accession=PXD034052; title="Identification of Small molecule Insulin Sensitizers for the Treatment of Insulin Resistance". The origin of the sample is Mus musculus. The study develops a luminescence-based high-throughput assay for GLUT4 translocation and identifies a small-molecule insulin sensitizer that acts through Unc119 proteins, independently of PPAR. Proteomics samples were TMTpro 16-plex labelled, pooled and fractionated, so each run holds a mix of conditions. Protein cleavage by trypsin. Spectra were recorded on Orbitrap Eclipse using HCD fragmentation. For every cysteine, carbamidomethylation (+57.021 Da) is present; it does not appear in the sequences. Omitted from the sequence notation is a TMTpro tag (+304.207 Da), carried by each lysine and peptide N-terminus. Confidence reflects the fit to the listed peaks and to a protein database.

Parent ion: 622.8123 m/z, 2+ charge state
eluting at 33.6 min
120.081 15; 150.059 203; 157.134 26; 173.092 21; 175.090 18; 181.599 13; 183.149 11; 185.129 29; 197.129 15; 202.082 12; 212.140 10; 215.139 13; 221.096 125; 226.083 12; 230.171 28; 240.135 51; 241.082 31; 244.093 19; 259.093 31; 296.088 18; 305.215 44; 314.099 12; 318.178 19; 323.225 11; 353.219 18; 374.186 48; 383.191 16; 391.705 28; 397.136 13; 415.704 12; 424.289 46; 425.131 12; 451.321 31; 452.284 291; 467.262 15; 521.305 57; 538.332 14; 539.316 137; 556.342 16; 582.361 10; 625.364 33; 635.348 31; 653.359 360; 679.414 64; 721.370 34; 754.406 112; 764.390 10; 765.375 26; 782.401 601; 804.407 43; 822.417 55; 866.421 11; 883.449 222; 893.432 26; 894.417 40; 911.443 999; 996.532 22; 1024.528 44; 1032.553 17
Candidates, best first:
1. FSNEEIAM | high, 99%
Modifications: only the fixed ones; Theoretical neutral mass: 1243.6079 Da; Precursor error: +1.7 ppm; Share of listed intensity explained: 84%; Termini: one end was not made by the enzyme; Residues whose order the peaks leave open: none
Fragment ions: 120.081 (imm(F)); 150.059 (y1); 157.134 (int(IA-CO)); 185.129 (int(IA)); 202.082 (int(SN)); 221.096 (y2); 226.083 (int(NE-H2O)); 241.082 (int(EE-H2O)); 244.093 (int(NE)); 259.093 (int(EE)); 305.215 (tag ion); 424.289 (a1); 452.284 (b1); 521.305 (b2-H2O); 539.316 (b2); 625.364 (a3); 635.348 (b3-H2O); 653.359 (b3); 754.406 (a4); 764.390 (b4-H2O); 765.375 (b4-NH3); 782.401 (b4); 883.449 (a5); 893.432 (b5-H2O); 894.417 (b5-NH3); 911.443 (b5); 996.532 (a6); 1024.528 (b6)